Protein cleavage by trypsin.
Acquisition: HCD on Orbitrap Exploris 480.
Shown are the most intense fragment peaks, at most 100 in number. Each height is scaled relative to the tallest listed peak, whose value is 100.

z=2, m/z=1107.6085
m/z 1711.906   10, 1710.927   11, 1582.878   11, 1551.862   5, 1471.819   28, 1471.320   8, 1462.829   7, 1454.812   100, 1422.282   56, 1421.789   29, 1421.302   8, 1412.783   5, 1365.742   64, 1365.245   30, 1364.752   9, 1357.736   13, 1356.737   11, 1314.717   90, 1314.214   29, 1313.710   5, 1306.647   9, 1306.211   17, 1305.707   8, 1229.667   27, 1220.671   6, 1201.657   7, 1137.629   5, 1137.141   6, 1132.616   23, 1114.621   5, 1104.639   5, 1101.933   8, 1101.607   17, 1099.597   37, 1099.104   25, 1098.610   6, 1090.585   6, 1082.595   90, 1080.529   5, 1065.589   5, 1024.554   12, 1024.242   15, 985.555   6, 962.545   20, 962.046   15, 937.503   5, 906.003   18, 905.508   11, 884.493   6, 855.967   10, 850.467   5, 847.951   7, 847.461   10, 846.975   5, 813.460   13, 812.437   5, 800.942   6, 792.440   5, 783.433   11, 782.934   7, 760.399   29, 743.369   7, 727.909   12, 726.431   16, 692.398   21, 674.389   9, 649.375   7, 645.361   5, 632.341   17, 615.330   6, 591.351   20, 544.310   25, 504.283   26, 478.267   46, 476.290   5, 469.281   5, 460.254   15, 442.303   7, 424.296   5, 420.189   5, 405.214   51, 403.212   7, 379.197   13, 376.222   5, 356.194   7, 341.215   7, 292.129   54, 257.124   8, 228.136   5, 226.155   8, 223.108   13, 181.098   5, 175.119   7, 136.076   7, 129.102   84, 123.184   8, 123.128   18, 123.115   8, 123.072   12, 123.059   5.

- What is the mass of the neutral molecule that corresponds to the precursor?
  By the relation M = (m/z − 1.00728) × 2, M is 2213.202 Da.

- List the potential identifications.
  YQIVQQPKFPTASPLLNNR
Match probability: 99%
Other possibilities: none

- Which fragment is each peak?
  136.076: imm(Y), 175.119: y1, 292.129: b2, 356.194: internal VQQ, 405.214: b3, 476.290: a4, 504.283: b4, 632.341: b5, 726.431: y6, 727.909: y13++, 743.369: b6-NH3, 760.399: b6, 782.934: y14-H2O++, 783.433: y14-NH3++, 813.460: y7, 847.461: y15-NH3++, 855.967: y15++, 884.493: y8, 905.508: y16++, 906.003: y16++ isotope, 962.046: y17++, 962.545: y17++ isotope, 985.555: b8, 1082.595: y10, 1098.610: p-H2O++, 1099.104: p-NH3++, 1099.597: p-NH3++ isotope, 1132.616: b9, 1229.667: b10, 1454.812: y13, 1582.878: y14, 1710.927: y15
Probably co-isolated: SYKVLTPEEAASLIKHGHHIGLSGFTPAGTAK [z=3] - 376.222: y4, 379.197: b3, 478.267: b4, 544.310: y6, 591.351: b5, 645.361: y7, 692.398: b6, 1356.737: y14